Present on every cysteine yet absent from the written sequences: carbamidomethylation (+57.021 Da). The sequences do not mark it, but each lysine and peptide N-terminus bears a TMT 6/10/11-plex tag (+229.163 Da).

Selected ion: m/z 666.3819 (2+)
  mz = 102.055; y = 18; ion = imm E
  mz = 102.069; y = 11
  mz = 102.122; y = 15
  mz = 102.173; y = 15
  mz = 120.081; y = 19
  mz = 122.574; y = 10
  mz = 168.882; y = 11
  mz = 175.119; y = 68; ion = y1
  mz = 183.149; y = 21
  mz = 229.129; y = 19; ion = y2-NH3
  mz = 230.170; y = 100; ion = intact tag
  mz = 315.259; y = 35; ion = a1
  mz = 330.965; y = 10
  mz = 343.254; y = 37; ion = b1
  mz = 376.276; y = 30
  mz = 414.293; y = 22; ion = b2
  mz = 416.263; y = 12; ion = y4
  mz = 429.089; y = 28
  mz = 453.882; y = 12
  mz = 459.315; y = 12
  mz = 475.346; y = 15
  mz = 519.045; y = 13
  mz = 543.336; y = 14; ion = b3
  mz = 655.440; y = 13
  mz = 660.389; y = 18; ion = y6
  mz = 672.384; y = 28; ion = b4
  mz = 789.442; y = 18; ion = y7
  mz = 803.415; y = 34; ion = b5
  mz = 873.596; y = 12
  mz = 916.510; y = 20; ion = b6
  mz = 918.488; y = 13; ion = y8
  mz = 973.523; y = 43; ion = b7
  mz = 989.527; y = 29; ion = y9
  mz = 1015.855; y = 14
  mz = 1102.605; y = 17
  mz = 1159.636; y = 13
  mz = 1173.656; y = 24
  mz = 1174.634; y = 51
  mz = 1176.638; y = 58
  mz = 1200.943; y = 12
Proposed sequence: LAEEMLGLAR
Confidence: very high, 99%
Monoisotopic mass: 1330.7482 Da
Explained intensity: 55%
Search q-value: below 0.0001

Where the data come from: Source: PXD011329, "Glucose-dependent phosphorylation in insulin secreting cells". Sample organism: Rattus norvegicus. Experimental condition: strain: INS-1E; material: cell lysate; medium: Krebs-Ringer bicarbonate HEPES buffer; multiplexed conditions: high glucose 16.7 mM and low glucose 2.5 mM at 5, 30 and 60 min. Proteins were cut into peptides with trypsin. The mass spectrometer was LTQ Orbitrap Elite.